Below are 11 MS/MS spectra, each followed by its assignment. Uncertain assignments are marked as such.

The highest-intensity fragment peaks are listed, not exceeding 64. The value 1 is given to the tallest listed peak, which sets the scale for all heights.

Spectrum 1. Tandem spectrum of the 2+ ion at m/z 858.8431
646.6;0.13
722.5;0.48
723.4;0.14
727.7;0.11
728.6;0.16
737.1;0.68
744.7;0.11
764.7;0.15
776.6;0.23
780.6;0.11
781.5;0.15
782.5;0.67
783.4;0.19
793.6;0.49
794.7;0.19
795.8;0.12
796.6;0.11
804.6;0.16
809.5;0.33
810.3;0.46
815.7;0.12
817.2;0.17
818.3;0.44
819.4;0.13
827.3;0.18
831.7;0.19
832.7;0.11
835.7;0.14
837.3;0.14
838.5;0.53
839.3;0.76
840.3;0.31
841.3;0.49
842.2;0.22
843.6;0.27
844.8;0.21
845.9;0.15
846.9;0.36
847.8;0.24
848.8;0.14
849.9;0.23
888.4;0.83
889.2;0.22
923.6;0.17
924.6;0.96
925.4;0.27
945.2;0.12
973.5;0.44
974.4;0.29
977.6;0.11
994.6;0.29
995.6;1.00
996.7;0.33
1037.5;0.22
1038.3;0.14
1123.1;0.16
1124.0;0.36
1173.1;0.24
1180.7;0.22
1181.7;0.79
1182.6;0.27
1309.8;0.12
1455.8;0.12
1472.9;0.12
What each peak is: no ion series assigned
Rank 1: unassigned

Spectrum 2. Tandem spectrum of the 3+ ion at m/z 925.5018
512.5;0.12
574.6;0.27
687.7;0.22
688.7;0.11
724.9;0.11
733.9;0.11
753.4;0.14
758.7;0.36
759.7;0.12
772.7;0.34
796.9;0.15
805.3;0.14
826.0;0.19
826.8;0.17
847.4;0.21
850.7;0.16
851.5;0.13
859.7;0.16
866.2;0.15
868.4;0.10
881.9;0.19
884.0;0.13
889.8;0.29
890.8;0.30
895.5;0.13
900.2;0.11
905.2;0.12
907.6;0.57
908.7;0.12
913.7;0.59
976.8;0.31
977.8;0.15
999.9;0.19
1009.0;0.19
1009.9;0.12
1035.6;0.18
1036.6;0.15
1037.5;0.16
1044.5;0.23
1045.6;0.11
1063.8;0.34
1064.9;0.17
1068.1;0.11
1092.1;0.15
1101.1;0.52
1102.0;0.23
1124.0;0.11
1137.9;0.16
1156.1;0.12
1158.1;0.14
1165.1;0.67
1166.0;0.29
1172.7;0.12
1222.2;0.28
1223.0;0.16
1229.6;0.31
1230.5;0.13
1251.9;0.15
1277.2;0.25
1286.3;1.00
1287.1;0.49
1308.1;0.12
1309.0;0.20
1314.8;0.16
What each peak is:
574.6,y5
687.7,y6 +I
758.7,y7 +A
889.8,y8 +M
976.8,y9 +S
1063.8,y10 +S
1251.9,y12 +ST
1309.0,y13 +G
512.5,b5
1137.9,b11
733.9,b15^2
1044.5,b22^2
1165.1,b24^2 +IQ
1229.6,b25^2 +E
753.4,b16-18^2
796.9,b17-18^2
890.8,b19-18^2
999.9,b21-18^2
688.7,y6 13C
759.7,y7 13C
977.8,y9 13C
1064.9,y10 13C
Rank 1: AVELVKPGMIVGLGTGSTSSMAIQELGK via the M+1 peak, probability 99%

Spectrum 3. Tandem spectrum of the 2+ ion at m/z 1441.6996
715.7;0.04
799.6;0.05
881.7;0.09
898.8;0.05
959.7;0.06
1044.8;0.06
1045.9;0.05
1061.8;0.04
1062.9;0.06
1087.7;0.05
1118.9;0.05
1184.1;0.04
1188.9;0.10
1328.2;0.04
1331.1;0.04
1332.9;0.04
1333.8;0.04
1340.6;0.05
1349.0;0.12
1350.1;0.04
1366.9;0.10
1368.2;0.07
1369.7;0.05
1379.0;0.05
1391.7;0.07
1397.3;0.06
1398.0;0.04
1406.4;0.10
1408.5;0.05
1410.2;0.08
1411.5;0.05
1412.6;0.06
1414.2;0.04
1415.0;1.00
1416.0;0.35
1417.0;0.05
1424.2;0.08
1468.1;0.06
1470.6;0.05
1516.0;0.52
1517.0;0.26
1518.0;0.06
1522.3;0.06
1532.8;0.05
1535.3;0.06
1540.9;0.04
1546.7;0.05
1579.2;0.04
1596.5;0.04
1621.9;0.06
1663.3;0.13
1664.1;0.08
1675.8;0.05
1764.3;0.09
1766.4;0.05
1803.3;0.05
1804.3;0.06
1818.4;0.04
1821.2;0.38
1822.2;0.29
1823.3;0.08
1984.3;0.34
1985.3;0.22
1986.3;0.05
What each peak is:
715.7,y6
959.7,y8 +ED
1087.7,y9 +Q
1188.9,y10 +T
1415.0,y12 +PE
1516.0,y13 +T
1663.3,y14 +F
1764.3,y15 +T
1821.2,y16 +G
1984.3,y17 +Y
799.6,b8
898.8,b9 +V
1061.8,b10 +Y
1118.9,b11 +G
1366.9,b13 +TF
1468.1,b14 +T
1803.3,y16-18
881.7,b9-17
1044.8,b10-17
1349.0,b13-18
1045.9,b10-17 13C
1416.0,y12 13C
1517.0,y13 13C
1664.1,y14 13C
1822.2,y16 13C
1985.3,y17 13C
Rank 1: ATDLNQGVVYGTFTPETQEDEALINR via the M+1 peak, probability 90%

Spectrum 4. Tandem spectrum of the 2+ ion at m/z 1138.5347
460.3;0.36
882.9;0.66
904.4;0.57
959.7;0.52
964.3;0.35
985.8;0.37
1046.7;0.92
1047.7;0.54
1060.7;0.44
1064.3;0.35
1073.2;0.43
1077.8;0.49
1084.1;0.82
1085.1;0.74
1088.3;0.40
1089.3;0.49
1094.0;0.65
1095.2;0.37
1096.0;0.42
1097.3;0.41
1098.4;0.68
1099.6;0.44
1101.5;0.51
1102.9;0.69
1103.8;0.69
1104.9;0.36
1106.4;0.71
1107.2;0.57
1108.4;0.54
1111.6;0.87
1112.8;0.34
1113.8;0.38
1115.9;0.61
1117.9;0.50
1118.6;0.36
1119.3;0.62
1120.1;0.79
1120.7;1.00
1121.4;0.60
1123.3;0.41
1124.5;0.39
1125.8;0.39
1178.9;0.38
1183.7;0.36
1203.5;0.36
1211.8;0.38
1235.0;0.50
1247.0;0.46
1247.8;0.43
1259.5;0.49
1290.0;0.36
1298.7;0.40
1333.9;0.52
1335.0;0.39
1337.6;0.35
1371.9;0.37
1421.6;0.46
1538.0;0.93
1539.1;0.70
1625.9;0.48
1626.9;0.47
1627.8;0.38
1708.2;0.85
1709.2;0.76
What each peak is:
460.3,y4
959.7,y9
1046.7,y10 +S
1247.0,y12 +SL
1333.9,y13 +S
1538.0,y15 +GM[Oxidation]
1708.2,y17 +GL
904.4,y18^2 +V
985.8,y19^2 +Y
1211.8,b12-18
1047.7,y10 13C
1335.0,y13 13C
1539.1,y15 13C
1709.2,y17 13C
Rank 1: MSSYVGLGM[Oxidation]SSLSDDGLVGVER via the M+1 peak, probability 75%

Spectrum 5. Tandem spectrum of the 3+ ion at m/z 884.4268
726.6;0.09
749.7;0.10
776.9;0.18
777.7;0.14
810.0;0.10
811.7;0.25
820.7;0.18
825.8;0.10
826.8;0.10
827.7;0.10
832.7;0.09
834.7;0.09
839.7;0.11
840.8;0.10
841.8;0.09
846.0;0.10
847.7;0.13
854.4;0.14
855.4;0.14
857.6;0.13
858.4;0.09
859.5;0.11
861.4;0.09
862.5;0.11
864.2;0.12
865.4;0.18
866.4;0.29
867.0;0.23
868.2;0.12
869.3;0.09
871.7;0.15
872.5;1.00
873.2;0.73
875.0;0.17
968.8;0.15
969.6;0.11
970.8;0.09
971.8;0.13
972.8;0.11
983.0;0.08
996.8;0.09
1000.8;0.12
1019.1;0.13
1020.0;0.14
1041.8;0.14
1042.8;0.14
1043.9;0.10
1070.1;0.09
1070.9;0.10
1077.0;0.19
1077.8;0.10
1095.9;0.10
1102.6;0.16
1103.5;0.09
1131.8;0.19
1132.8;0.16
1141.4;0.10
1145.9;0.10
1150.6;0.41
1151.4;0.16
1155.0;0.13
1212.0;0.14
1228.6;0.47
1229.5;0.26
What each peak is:
1019.1,y18^2
1020.0,b19^2
825.8,y14^2 or b23^3
Rank 1: GHGVFDTATIADGYLYELDAHLDR via the M+2 peak, probability 70%

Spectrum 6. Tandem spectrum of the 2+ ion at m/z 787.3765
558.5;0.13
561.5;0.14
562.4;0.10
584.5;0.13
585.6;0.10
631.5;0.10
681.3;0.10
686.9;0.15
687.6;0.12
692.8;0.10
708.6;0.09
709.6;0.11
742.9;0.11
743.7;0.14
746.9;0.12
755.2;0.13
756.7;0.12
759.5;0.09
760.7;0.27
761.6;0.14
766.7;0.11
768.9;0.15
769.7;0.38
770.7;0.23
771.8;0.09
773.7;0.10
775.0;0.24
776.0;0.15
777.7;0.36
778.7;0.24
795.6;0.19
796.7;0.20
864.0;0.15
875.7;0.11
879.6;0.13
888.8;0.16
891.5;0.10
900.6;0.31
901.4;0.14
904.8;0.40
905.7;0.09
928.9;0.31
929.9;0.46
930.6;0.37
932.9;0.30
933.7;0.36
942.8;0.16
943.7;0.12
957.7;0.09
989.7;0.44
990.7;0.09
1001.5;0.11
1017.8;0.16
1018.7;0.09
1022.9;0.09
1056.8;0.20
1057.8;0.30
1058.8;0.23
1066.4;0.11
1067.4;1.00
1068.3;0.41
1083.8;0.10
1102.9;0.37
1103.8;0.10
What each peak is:
561.5,y6
708.6,y7 +F
795.6,y8 +S
942.8,y9 +F
1056.8,y10 +N
759.5,b7-18
777.7,prec-18^2
943.7,y9 13C
Rank 1: SIDAENFSFSVNGGK via the M+2 peak, probability 45%

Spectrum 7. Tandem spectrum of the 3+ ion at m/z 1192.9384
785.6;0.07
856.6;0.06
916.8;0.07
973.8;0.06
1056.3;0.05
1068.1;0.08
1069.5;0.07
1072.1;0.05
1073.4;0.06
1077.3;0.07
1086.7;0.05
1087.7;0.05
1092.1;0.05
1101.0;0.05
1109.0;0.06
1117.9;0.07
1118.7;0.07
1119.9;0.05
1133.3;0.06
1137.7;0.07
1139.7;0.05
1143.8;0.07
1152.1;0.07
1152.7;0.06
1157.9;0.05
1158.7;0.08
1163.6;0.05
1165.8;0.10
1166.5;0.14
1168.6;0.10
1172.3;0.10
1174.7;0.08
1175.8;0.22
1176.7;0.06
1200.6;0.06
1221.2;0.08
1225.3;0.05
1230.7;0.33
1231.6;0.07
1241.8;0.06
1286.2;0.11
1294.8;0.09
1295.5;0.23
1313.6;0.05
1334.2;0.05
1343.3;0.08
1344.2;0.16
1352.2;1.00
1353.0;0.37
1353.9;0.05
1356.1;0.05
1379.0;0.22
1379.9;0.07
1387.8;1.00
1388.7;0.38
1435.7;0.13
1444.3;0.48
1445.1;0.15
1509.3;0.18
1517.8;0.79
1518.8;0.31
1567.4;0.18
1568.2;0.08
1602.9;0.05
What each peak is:
1166.5,y22^2
1230.7,y23^2 +E
1295.5,y24^2 +E
1352.2,y25^2 +N
1387.8,y26^2 +A
1444.3,y27^2 +I
1517.8,y28^2 +F
1567.4,y29^2 +V
1602.9,y30^2 +A
1172.3,b24^2
1286.2,y24-18^2
1435.7,y27-17^2 or y27-18^2
Rank 1: TTVAAVFIANEEN[Deamidated]ATVLGIGADALM[Oxidation]DAHELDFLK, probability 25% / TTVAAVFIAN[Deamidated]EENATVLGIGADALM[Oxidation]DAHELDFLK, probability 10%
Positional isomers that this scan does not fully resolve.

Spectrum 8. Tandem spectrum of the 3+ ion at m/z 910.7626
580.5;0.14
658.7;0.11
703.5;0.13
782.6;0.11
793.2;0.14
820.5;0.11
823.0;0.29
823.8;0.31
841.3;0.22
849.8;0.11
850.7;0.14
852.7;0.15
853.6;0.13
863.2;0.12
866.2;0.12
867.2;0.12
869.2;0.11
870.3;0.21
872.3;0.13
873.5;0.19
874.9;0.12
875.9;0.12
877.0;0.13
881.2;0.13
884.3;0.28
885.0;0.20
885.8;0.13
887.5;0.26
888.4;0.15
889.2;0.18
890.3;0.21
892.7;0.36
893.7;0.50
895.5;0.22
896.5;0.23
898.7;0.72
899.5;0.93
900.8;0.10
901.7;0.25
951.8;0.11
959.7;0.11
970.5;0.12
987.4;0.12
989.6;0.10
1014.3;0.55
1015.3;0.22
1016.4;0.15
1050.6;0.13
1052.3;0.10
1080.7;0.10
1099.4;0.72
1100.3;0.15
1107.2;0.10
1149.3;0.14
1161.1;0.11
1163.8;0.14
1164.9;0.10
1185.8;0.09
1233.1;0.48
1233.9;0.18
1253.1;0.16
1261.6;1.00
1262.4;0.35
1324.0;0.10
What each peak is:
1080.7,y11
1014.3,y20^2
1099.4,y22^2 +GL
1149.3,y23^2 +V
1233.1,y25^2 +PA
1261.6,y26^2 +G
703.5,b8
901.7,b10 +PT
890.3,b18^2
Rank 1: AHGPAVGLPTEDDMGN[Deamidated]SEVGHNALGAGR, probability 80% / AHGPAVGLPTEDDMGNSEVGHNALGAGR via the M+1 peak, probability 10%
The 1 Da shift has two readings: isotope or deamidation.

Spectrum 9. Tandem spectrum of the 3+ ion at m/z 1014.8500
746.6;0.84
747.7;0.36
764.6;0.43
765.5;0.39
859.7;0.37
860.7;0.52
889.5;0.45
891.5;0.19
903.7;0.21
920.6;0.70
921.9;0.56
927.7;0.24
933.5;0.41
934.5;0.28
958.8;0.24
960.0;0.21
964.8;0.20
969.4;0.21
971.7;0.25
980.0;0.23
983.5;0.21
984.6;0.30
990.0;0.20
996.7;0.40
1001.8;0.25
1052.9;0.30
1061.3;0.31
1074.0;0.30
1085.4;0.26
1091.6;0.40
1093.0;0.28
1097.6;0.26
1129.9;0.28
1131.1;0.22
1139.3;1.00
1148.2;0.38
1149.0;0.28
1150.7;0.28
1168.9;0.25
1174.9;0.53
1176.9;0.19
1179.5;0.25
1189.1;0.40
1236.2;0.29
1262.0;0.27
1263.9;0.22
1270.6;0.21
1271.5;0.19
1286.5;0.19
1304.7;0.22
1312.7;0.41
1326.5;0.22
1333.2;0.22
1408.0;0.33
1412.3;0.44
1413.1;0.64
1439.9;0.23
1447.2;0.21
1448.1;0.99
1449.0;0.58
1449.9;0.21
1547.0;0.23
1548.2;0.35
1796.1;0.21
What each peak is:
746.6,y7
859.7,y8 +L
958.8,y9 +V
1174.9,y11 +TD
1262.0,y24^2
764.6,b6
920.6,b8 +GV
1150.7,b10 +DD
1547.0,b14
933.5,b17^2 +TFA
1129.9,y22-18^2
1179.5,y23-18^2
903.7,b8-17
Rank 1: EIFQFVGVDDPSLVTFATDVLEEAQAAK via the M+3 peak, probability 70% / EIFQ[Deamidated]FVGVDDPSLVTFATDVLEEAQAAK via the M+2 peak, probability 15%
The 1 Da shift has two readings: isotope or deamidation.

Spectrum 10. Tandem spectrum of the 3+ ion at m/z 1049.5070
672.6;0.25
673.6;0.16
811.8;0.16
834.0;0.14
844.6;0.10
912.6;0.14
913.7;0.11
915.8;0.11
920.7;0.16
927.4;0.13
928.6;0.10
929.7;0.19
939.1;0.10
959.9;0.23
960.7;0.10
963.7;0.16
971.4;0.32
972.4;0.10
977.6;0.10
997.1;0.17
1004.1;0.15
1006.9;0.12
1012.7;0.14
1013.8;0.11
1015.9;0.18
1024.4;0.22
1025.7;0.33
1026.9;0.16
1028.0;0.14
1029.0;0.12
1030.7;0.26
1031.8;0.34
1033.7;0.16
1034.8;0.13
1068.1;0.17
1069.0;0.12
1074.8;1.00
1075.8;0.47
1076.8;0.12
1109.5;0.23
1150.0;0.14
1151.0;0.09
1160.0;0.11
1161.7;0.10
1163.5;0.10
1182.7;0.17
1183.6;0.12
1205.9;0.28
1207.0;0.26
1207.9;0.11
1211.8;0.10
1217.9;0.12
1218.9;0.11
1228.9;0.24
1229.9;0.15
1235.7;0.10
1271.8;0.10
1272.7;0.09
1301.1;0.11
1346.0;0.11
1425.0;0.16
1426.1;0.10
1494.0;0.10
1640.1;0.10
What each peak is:
977.6,y8
1074.8,y9 +P
1205.9,y10 +M
959.9,y18^2
1024.4,y19^2 +E
929.7,b9
1228.9,b12 +IGE
971.4,b20^2
1217.9,b25^2
1025.7,b10-17
1211.8,b12-17
912.6,b9-17 or b19-18^2
1026.9,b10-17 13C
1075.8,y9 13C
1207.0,y10 13C
1229.9,b12 13C
Rank 1: EGPENIAAFIGEPLM[Oxidation]AAGGVMPPPATYWDK via the M+1 peak, probability 45% / EGPEN[Deamidated]IAAFIGEPLM[Oxidation]AAGGVMPPPATYWDK, probability 10% / EGPENIAAFIGEPLMAAGGVM[Oxidation]PPPATYWDK via the M+1 peak, probability 5%

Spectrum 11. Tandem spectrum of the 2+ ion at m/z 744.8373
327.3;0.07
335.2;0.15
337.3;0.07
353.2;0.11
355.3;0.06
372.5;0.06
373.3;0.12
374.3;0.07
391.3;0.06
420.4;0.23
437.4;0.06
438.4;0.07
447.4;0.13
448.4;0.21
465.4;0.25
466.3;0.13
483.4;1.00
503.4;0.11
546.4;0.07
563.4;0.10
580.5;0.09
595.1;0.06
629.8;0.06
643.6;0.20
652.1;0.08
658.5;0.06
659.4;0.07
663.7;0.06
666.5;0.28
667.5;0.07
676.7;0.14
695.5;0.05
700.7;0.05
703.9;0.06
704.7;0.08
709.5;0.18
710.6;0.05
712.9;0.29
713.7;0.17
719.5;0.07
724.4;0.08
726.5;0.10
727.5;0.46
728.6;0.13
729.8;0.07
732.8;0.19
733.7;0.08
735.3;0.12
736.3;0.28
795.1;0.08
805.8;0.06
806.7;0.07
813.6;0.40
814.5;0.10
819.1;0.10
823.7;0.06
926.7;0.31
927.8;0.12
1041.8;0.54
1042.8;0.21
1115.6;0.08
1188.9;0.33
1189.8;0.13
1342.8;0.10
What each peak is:
503.4,y4
666.5,y5 +Y
813.6,y6 +M[Oxidation]
926.7,y7 +L
1041.8,y8 +D
1188.9,y9 +F
595.1,y9^2
652.1,y10^2 +N
709.5,y11^2 +N[Deamidated]
448.4,b4
563.4,b5 +D
823.7,b7 +LM[Oxidation]
1115.6,b9 +YE
1342.8,b11 +QV
546.4,b5-17
658.5,b6-18
659.4,b6-17
420.4,a4
736.3,prec-18^2
667.5,y5 13C
814.5,y6 13C
927.8,y7 13C
1042.8,y8 13C
1189.8,y9 13C
Rank 1: AN[Deamidated]NFDLM[Oxidation]YEQVK, probability 65% / ANN[Deamidated]FDLM[Oxidation]YEQVK, probability 30%
Positional isomers that this scan does not fully resolve.

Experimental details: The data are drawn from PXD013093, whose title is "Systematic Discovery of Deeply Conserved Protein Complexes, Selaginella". The specimen is from Selaginella moellendorffii. Proteolysis was carried out with trypsin. MS instrument: Orbitrap Fusion Lumos. Expect fragment mass errors of up to 0.5 m/z.